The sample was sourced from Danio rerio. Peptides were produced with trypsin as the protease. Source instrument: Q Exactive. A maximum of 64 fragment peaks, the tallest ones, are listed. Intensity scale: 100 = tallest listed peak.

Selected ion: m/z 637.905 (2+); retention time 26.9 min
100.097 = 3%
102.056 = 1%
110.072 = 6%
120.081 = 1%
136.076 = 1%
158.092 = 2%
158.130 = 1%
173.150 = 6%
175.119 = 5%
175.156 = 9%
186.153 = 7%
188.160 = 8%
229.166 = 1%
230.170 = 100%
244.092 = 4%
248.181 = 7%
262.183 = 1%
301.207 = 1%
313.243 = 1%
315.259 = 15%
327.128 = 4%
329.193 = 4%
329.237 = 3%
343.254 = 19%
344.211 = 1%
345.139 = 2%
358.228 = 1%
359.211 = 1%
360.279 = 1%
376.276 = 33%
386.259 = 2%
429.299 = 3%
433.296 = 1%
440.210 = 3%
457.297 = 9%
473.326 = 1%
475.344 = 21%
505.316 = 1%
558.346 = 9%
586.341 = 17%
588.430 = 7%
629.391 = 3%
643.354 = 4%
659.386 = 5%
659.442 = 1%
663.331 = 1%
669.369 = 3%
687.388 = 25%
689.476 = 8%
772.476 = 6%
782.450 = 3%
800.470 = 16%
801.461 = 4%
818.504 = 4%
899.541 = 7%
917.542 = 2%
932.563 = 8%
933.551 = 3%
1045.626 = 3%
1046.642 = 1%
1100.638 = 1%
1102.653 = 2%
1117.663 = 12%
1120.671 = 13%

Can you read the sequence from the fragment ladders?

In neutral form, the 2+ precursor at m/z 637.905 has a mass of 1273.795 Da.

y series (read from the C-terminus; start 19.018, water plus a proton):
y1 376.276: +357.258 = K(+229.16)
y2 475.344: +99.068 = V
y3 588.430: +113.086 = L/I
y4 689.476: +101.046 = T
y6 932.563: +243.087 = a gap consistent with D + Q, or E + N, or G + W
Subtracting the last y ion from MH+: 342.24 = L/I with the terminal +229.16

Stepping through the b ions from the N-terminus, beginning from a proton (1.007):
b1 343.254: +342.247 = L/I with the terminal +229.16
b2 457.297: +114.043 = N
b3 586.341: +129.044 = E
b4 687.388: +101.047 = T
b5 800.470: +113.082 = L/I
b6 899.541: +99.071 = V
End of the b ladder to MH+ - H2O: 357.25 = K(+229.16)

The spectrum is assigned to [+229.1629]-LNETIVK[+229.1629], calculated mass 1273.801 Da. Caveat: nothing in these steps tells L from I.

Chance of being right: 99%
Assignments: 102.056: E immonium, 230.170: tag ion, 244.092: internal NE, 315.259: a1, 327.128: internal NET-H2O, 343.254: b1, 345.139: internal NET, 376.276: y1, 429.299: a2, 457.297: b2, 475.344: y2, 558.346: a3, 586.341: b3, 588.430: y3, 629.391: precursor-NH3 2+, 687.388: b4, 689.476: y4, 772.476: a5, 800.470: b5, 899.541: b6, 932.563: y6